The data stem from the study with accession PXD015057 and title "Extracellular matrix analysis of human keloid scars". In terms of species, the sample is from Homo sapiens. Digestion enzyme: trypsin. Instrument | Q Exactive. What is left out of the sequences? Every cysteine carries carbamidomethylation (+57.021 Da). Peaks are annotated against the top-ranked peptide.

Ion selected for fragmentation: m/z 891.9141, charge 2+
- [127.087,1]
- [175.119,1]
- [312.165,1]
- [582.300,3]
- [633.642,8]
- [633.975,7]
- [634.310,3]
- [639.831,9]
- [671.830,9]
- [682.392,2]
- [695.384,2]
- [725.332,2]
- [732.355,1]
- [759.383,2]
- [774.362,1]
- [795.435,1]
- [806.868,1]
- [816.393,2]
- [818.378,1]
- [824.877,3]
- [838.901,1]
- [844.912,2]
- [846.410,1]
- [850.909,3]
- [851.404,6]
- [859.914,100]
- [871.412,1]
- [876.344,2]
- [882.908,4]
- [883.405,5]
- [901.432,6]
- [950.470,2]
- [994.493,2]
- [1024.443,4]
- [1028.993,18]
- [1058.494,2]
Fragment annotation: 175.119 y1 +R, 759.383 y7, 1058.494 y10 +P(ox)GE, 671.830 y13^2 +AGR, 725.332 b8, 1024.443 b11 +P(ox)GE, 312.165 y3-17, 695.384 y7-64, 994.493 y10-64, 639.831 y13-64^2, 127.087 a2, 859.914 precursor-64^2, 882.908 precursor-18^2, 883.405 precursor-17^2
Peptide candidates:
1. GPNGDAGRP(ox)GEP(ox)GLM(ox)GPR | less likely, 30%
2. GPNGDAGRP(ox)GEP(ox)GLMGP(ox)R | less likely, 5%
3. none of these | more likely than not, 65%